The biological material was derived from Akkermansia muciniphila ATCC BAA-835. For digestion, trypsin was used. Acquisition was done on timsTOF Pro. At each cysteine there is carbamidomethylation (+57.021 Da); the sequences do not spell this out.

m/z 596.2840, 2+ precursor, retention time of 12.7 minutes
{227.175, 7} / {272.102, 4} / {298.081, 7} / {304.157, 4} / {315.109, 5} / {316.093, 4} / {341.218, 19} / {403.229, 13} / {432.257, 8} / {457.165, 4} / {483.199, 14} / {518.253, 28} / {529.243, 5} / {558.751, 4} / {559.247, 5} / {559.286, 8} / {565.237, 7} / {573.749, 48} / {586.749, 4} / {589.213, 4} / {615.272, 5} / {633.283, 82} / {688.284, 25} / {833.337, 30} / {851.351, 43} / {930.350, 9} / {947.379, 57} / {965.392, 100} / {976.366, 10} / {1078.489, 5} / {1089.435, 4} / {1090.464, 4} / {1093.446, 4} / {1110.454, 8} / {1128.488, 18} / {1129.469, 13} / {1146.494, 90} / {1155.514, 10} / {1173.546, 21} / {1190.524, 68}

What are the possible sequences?
LINW(+31.99)DDVER - 0.90

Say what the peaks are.
227.175 b2; 304.157 y2; 341.218 b3; 403.229 y3; 483.199 y7^2; 518.253 y4; 559.286 b4; 615.272 y5-H2O; 633.283 y5; 833.337 y6-H2O; 851.351 y6; 947.379 y7-H2O; 965.392 y7; 1078.489 y8

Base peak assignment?
m/z 965.392, ion y7, the last 7 residues (NWDDVER), charge 1+.

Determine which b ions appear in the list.
b2, b3 and b4.

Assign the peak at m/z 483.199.
The ion y7^2 gives the peak at m/z 483.199; it corresponds to the last 7 residues (NWDDVER), charge 2+.

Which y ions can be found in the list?
y2, y3, y4, y5, y6, y7 and y8.